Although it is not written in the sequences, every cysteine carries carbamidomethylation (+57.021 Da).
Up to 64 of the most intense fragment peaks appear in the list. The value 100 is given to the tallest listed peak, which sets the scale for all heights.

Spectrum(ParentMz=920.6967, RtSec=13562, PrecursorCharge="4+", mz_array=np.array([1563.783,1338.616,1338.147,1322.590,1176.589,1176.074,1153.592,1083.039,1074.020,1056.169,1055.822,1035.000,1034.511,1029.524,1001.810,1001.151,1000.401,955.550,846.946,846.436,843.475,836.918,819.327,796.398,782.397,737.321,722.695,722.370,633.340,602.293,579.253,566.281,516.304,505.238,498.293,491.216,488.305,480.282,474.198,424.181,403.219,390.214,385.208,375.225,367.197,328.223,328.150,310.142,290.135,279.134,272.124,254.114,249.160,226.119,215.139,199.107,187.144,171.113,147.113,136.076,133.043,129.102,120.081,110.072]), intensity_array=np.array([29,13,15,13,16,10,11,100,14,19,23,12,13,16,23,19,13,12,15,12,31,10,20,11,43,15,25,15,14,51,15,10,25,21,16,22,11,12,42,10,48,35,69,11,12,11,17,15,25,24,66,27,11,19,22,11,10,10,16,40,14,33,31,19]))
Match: STTLIYPTEYCSVPGGFDKPPSEYFPIKDWGK (confidence 0.90)
Modified residues: only the fixed ones; Chemical formula: C172H247N37O51S; Calculated monoisotopic mass: 3678.7592 Da; Precursor error: -0.4 ppm; Share of listed intensity explained: 70%; Bonds covered: 15 of 31; Protein: Proteasome activator complex subunit 4 (PSME4, Q14997); Protein's organism: Homo sapiens; Order not shown by the fragments: S1-T3, P7-C11, S12-V13, G15-D18, P20-E23, Y24-F25, P26-I27, W30-G31
Peaks accounted for:
* 147.113 = y1
* 390.214 = y3
* 505.238 = y4
* 633.340 = y5
* 843.475 = y7
* 1153.592 = y9
* 385.208 = y9(3+)
* 1563.783 = y13
* 782.397 = y13(2+)
* 846.436 = y14(2+)
* 1034.511 = y18(2+)
* 1083.039 = y19(2+)
* 722.370 = y19(3+)
* 1176.074 = y21(2+)
* 1001.151 = y26(3+)
* 290.135 = b3
* 403.219 = b4
* 516.304 = b5
* 129.102 = y1-18
* 1074.020 = y19-18(2+)
* 272.124 = b3-18
* 498.293 = b5-18
* 375.225 = a4
* 488.305 = a5
* 171.113 = internal PT-28
* 187.144 = internal TL-28
* 199.107 = internal PT
* 215.139 = internal TL
* 310.142 = internal PTE-18
* 328.150 = internal PTE
* 328.223 = internal TLI
* 474.198 = internal PGGFD
* 491.216 = internal YPTE
* 602.293 = internal PGGFDK
* 120.081 = immonium F
* 133.043 = immonium C(cam)
* 136.076 = immonium Y

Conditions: Species sampled: Homo sapiens. Sample details: material: ejaculated spermatozoa. The proteins were cleaved with trypsin. Fragmentation was carried out by HCD.